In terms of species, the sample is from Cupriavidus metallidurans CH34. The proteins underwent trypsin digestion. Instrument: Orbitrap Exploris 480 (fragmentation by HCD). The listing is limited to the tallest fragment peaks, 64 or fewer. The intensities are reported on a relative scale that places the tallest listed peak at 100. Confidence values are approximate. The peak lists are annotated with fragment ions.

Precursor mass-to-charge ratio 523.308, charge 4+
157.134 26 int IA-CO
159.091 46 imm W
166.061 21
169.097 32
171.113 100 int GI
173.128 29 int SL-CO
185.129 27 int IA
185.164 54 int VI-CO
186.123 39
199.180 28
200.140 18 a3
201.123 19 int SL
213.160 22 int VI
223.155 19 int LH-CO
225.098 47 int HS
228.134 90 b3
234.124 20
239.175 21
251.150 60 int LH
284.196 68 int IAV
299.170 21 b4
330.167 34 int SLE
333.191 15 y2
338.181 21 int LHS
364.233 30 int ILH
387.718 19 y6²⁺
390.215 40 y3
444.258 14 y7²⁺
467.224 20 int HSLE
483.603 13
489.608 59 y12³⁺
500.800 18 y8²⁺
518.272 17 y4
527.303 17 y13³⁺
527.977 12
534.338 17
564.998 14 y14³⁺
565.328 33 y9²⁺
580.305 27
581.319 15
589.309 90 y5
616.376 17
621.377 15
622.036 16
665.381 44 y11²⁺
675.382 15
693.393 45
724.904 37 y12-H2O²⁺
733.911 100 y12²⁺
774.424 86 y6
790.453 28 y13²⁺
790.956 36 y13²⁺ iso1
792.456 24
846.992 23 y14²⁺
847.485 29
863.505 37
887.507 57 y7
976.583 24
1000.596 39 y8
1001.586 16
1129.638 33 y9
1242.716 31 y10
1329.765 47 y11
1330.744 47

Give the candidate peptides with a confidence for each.
1) GGIAVILHSLEILK[Carbamidomethyl]AQGWK (90%)

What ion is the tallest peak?
The peak at m/z 733.911 belongs to y12²⁺, i.e. the last 12 residues (HSLEILKAQGWK), charge 2+.